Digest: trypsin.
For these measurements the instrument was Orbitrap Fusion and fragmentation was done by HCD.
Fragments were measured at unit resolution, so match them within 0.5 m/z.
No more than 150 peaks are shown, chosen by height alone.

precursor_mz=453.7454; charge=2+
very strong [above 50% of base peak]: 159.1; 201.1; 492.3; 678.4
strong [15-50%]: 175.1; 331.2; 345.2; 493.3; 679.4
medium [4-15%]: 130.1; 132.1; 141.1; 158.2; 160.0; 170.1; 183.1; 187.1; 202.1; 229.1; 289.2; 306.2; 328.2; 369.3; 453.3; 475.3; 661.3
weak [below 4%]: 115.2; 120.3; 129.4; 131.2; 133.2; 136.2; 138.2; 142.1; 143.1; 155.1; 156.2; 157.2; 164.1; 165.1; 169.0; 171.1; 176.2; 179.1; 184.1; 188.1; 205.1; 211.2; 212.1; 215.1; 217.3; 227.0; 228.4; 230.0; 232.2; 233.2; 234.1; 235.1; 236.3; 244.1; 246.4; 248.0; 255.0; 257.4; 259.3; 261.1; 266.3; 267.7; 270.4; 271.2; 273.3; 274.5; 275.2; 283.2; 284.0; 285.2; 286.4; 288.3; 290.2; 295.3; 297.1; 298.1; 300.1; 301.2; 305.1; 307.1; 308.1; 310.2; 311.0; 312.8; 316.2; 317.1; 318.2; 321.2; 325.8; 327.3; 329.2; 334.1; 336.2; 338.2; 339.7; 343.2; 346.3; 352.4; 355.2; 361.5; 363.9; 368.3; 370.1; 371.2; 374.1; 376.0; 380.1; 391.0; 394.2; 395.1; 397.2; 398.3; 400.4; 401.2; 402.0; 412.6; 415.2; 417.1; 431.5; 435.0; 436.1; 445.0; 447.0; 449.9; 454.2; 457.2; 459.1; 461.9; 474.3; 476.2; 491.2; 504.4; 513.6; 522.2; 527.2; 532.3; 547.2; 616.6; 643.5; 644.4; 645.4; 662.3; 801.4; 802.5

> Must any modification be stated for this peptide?
No, there is none to report.

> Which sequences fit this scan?
DLWFGLR (confident, 99%)

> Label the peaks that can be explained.
159.1 imm W, 175.1 y(1), 201.1 a(2), 229.1 b(2), 288.3 y(2), 328.2 y(3)-NH3, 345.2 y(3), 397.2 b(3)-H2O, 415.2 b(3), 475.3 y(4)-NH3, 476.2 y(4)-NH3 iso1, 492.3 y(4), 493.3 y(4) iso1, 661.3 y(5)-NH3, 662.3 y(5)-NH3 iso1, 678.4 y(5), 679.4 y(5) iso1

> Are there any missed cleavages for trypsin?
No missed cleavages.